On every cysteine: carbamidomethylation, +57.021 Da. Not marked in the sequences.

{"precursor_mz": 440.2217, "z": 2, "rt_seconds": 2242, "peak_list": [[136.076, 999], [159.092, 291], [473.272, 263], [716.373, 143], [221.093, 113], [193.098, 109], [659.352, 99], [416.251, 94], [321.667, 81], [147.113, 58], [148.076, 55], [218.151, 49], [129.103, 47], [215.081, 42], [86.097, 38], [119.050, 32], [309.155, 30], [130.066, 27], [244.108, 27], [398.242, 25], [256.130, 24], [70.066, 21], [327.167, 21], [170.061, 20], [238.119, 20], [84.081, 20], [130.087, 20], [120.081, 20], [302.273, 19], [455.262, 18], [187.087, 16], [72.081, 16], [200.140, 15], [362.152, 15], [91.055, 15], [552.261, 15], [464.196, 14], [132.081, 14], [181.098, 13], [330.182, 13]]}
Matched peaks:
P immonium 70.07
K-NH3 immonium 84.08
y1-H2O 129.10
y1-NH3 130.09
Y immonium 136.08
y1 147.11
W immonium 159.09
a2 193.10
y2-H2O 200.14
y2 218.15
b2 221.09
int. GPT-H2O 238.12
int. GW 244.11
int. GPT 256.13
y6-NH3^2 321.67
int. GPTA 327.17
y6^2 330.18
y4-H2O 398.24
y4 416.25
y5-H2O 455.26
b4 464.20
y5 473.27
y6 659.35
y7 716.37
Interpretation: YGWGPTAK (prob. 0.99)
Molecular formula: C42H58N10O11 | Precursor mass error: +0.2 ppm | Explained intensity: 87% | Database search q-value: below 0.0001 | Protein: CAB/ELIP/HLIP superfamily of protein (Esi_0256_0036, D7FTS3) | Species: Ectocarpus siliculosus | Order not fixed by the main ion series: P5-T6

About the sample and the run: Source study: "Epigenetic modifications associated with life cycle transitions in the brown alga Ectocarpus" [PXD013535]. Taxon: Ectocarpus siliculosus. Recorded for this sample: strain: Ec32; material: histones from isolated nuclei; extract: acid-extracted histones, SDS-PAGE gel band, protease digest. Digestion of the proteins employed trypsin. The measurements used Q Exactive HF-X as the mass spectrometer and HCD for fragmentation.